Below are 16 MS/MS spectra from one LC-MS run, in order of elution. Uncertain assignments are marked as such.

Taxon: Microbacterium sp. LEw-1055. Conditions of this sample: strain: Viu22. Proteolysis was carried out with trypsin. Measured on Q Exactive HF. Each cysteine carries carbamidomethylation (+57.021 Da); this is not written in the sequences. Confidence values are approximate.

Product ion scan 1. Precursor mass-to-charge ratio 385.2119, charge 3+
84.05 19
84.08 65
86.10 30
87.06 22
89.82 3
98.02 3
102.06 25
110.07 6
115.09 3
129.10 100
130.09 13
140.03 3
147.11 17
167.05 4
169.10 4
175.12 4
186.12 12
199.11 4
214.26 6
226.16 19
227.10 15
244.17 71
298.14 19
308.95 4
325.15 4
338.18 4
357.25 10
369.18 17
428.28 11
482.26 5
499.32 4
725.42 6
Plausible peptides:
* NEGKPEAALPK (very high, 99%)
Calculated mass: 1152.6139 Da
Precursor neutral mass: 1152.614 Da
Ion assignments: y1-H2O at 129.10, y2 at 244.17, immonium K-NH3 at 84.08, immonium L/I at 86.10, immonium E at 102.06, a1 at 87.06, immonium E-H2O at 84.05, y2-H2O at 226.16, internal-PEA at 298.14, y1 at 147.11, internal-PEAA at 369.18, y1-NH3 at 130.09, y4 at 428.28, y3 at 357.25, y7 at 725.42, internal-PEAAL at 482.26, y5 at 499.32

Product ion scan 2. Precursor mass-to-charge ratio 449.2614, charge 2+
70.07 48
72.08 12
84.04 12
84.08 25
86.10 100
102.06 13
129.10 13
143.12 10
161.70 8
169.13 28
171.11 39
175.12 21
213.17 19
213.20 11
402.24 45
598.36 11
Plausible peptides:
* IGEPVGVAR (very high, 99%)
Calculated mass: 896.5080 Da
Precursor neutral mass: 896.508 Da
Ion assignments: immonium L/I at 86.10, immonium P at 70.07, y4 at 402.24, b2 at 171.11, y1 at 175.12, immonium E at 102.06, immonium E-H2O at 84.04, immonium V at 72.08, y6 at 598.36, a2 at 143.12

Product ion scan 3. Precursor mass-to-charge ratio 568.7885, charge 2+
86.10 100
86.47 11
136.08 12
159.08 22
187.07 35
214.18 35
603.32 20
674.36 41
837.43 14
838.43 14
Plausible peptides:
* DALYAAQTQR (high, 90%)
Calculated mass: 1135.5622 Da
Precursor neutral mass: 1135.562 Da
Ion assignments: immonium L/I at 86.10, y6 at 674.36, b2 at 187.07, a2 at 159.08, y5 at 603.32, y7 isotope at 838.43, y7 at 837.43, immonium Y at 136.08

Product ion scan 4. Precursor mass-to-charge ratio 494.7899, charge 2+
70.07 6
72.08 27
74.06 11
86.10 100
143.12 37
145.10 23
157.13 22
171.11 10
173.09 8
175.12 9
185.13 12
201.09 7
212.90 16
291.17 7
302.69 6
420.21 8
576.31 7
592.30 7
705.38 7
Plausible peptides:
* AVILTAEGSK (high, 95%)
Calculated mass: 987.5601 Da
Precursor neutral mass: 987.565 Da
Ion assignments: immonium L/I at 86.10, a2 at 143.12, immonium V at 72.08, internal-TA-CO at 145.10, immonium T at 74.06, b2 at 171.11, internal-TA at 173.09, y4 at 420.21, internal-AE at 201.09, y6 at 592.30, y7 at 705.38, y3 at 291.17

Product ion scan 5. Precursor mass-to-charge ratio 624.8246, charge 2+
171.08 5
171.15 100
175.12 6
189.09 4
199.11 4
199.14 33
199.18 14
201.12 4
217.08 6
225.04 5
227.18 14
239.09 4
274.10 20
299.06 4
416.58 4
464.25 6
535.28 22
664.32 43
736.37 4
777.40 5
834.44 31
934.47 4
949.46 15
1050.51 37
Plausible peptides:
* VVTDGIEATTSR (very high, 99%)
Calculated mass: 1247.6357 Da
Precursor neutral mass: 1247.635 Da
Ion assignments: a2 at 171.15, y6 at 664.32, y10 at 1050.51, b2 at 199.14, y8 at 834.44, y5 at 535.28, internal-TDG at 274.10, y9 at 949.46, y4 at 464.25, y1 at 175.12, internal-TD at 217.08, y7 at 777.40, internal-TS-H2O at 171.08, internal-TS at 189.09, internal-VT at 201.12

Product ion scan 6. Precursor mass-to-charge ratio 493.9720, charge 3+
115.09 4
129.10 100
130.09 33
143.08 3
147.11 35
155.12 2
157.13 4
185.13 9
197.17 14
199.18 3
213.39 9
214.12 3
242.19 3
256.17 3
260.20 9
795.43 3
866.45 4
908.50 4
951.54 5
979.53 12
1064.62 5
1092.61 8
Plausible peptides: none found
Precursor neutral mass: 1478.894 Da

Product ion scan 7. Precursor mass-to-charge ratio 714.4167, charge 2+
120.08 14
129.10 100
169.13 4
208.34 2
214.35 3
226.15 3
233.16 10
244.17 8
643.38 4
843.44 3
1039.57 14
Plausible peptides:
* FLKPVAEAAGVTPK (high, 90%)
Calculated mass: 1426.8184 Da
Precursor neutral mass: 1426.819 Da
Ion assignments: y1-H2O at 129.10, immonium F at 120.08, y11 at 1039.57, a2 at 233.16, y2 at 244.17, y7 at 643.38, y9 at 843.44, y2-H2O at 226.15

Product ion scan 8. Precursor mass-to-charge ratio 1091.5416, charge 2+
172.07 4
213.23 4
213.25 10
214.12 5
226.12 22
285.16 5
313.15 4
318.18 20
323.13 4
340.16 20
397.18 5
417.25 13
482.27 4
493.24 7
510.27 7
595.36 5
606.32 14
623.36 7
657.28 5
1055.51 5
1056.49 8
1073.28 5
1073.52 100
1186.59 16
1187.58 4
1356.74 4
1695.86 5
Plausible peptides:
* VNGSEPQNGLIPTNTNEVGGGK (high, 90%)
Calculated mass: 2181.0662 Da
Precursor neutral mass: 2181.069 Da
Ion assignments: y11 at 1073.52, internal-PQ at 226.12, b4-H2O at 340.16, y4 at 318.18, y12 at 1186.59, y5 at 417.25, y11-NH3 at 1056.49, internal-PQNGL at 510.27, internal-PTNTNE at 657.28, y11-H2O at 1055.51, internal-PQNG at 397.18, y17 at 1695.86, b2 at 214.12, internal-NGL at 285.16, internal-PTN at 313.15, internal-NG at 172.07

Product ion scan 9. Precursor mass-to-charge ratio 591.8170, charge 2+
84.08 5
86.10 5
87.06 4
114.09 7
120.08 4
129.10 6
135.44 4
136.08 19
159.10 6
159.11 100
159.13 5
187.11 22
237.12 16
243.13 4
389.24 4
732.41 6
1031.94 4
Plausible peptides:
* SVTYTELLEK (high, 90%)
Calculated mass: 1181.6180 Da
Precursor neutral mass: 1181.619 Da
Ion assignments: a2 at 159.11, b2 at 187.11, immonium Y at 136.08, y6 at 732.41, y1-H2O at 129.10, immonium K-NH3 at 84.08, immonium L/I at 86.10, y3 at 389.24, internal-EL at 243.13

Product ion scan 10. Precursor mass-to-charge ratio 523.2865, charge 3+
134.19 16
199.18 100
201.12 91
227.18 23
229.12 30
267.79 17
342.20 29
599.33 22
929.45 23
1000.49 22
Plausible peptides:
* LLDILANSEHTVSR (high, 90%)
Calculated mass: 1566.8366 Da
Precursor neutral mass: 1566.838 Da
Ion assignments: a2 at 199.18, internal-TV at 201.12, internal-LD at 229.12, b3 at 342.20, b2 at 227.18, y8 at 929.45, y9 at 1000.49, y5 at 599.33

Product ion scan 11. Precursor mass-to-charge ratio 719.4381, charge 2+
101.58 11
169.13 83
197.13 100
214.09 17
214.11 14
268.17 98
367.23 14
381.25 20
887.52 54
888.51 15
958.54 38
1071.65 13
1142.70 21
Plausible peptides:
* VPVAIAPNLTTTLK (high, 90%)
Calculated mass: 1436.8603 Da
Precursor neutral mass: 1436.862 Da
Ion assignments: b2 at 197.13, internal-PVA at 268.17, a2 at 169.13, y8 at 887.52, y9 at 958.54, y11 at 1142.70, internal-PVAI at 381.25, b4 at 367.23, y10 at 1071.65

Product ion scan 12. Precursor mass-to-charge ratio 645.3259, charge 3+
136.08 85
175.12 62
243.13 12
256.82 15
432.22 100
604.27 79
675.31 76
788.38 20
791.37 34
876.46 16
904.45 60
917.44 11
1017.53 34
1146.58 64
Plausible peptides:
* YGLDRDAILELAGDGAER (high, 90%)
Calculated mass: 1932.9541 Da
Precursor neutral mass: 1932.956 Da
Ion assignments: y4 at 432.22, immonium Y at 136.08, y6 at 604.27, y7 at 675.31, b10 at 1146.58, y1 at 175.12, b8 at 904.45, b7 at 791.37, b9 at 1017.53, y8 at 788.38, a8 at 876.46, internal-LE at 243.13, y9 at 917.44

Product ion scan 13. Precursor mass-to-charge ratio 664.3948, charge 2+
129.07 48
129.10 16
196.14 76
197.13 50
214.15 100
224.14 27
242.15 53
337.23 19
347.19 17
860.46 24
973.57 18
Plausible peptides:
* QILISELALAEK (high, 90%)
Calculated mass: 1326.7759 Da
Precursor neutral mass: 1326.775 Da
Ion assignments: a2 at 214.15, b2 at 242.15, b2-H2O at 224.14, y8 at 860.46, b3-H2O at 337.23, y9 at 973.57, y3 at 347.19, y1-H2O at 129.10

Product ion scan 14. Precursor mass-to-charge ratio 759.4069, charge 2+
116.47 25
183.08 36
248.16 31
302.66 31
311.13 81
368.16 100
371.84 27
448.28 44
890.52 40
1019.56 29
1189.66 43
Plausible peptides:
* EAQGLESELLSLTK (high, 90%)
Calculated mass: 1516.7985 Da
Precursor neutral mass: 1516.799 Da
Ion assignments: b4-H2O at 368.16, b3-H2O at 311.13, y4 at 448.28, y11 at 1189.66, y8 at 890.52, b2-H2O at 183.08, y2 at 248.16, y9 at 1019.56

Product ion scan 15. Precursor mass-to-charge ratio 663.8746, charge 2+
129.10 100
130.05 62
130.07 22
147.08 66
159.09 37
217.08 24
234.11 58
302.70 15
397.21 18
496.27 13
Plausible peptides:
* KLPGLEVLGWSQ (low, 60%)
* anything else (low, 40%)
Precursor neutral mass: 1325.735 Da
Ion assignments: y1 at 147.08, y1-NH3 at 130.05, y2 at 234.11, immonium W at 159.09, y2-NH3 at 217.08, internal-PGLE at 397.21, internal-PGLEV at 496.27

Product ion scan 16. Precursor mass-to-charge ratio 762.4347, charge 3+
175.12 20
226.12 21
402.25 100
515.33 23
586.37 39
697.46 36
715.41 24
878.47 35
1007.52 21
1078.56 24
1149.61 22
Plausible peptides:
* KVSVIGLPGALTAAEYEALGVAR (high, 90%)
Calculated mass: 2284.2791 Da
Precursor neutral mass: 2284.282 Da
Ion assignments: y4 at 402.25, y6 at 586.37, b7 at 697.46, y8 at 878.47, y7 at 715.41, y10 at 1078.56, y5 at 515.33, internal-PGA at 226.12, y9 at 1007.52, y1 at 175.12